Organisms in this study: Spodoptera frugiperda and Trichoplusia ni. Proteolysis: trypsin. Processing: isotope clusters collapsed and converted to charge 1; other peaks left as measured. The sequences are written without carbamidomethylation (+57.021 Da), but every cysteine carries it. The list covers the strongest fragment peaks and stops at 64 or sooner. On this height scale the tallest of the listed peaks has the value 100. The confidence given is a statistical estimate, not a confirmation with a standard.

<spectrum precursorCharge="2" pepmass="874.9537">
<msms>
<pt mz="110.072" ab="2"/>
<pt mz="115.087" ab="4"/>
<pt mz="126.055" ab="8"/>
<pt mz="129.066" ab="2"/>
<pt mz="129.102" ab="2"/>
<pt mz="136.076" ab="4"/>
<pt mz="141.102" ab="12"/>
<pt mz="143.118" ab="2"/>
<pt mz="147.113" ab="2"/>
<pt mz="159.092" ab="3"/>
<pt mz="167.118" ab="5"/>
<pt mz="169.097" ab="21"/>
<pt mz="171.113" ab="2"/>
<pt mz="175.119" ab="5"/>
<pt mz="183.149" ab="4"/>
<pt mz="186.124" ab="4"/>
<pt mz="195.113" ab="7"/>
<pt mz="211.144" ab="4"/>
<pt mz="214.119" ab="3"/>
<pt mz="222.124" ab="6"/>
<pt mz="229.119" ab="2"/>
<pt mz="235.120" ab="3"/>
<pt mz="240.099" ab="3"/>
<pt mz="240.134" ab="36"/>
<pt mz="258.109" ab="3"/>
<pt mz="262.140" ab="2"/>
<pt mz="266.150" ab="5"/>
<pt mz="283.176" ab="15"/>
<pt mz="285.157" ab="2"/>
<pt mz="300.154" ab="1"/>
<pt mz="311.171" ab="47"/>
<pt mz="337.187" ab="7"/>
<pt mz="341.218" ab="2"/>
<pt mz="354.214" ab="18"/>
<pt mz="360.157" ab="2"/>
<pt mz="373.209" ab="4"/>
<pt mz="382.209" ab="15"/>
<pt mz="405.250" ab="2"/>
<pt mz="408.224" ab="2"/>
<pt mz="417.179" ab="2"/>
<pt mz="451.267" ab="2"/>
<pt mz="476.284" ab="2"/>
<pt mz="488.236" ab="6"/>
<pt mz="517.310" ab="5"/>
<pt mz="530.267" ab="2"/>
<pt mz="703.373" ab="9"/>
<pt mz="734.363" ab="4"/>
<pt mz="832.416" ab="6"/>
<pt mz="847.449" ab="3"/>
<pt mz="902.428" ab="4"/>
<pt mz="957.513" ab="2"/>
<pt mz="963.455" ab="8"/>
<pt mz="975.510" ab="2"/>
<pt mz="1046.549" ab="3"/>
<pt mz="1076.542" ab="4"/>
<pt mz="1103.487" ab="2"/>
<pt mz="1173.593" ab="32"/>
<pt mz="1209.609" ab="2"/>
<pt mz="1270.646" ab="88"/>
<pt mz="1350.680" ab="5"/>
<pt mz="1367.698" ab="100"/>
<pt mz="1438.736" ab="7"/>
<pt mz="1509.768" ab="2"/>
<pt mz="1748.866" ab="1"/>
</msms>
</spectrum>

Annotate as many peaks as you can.
y1 at 175.119; y5 at 517.310; y7 at 703.373; y8 at 832.416; y9 at 963.455; y10 at 1076.542; y11 at 1173.593; y12 at 1270.646; y13 at 1367.698; y14 at 1438.736; y15 at 1509.768; b2 at 169.097; b3 at 240.134; b4 at 311.171; b5 at 382.209; y13-17 at 1350.680; b3-18 at 222.124; a2 at 141.102; a4 at 283.176; a5 at 354.214; PP-28 internal at 167.118; PL-28 internal at 183.149; PP internal at 195.113; PL internal at 211.144; AAA internal at 214.119; GEA-18 internal at 240.099; GEA internal at 258.109; APP internal at 266.150; AAPP internal at 337.187; PPPL internal at 405.250; PAAAP internal at 408.224

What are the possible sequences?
{"APAAAPPPLMEGEALASR": "99%"}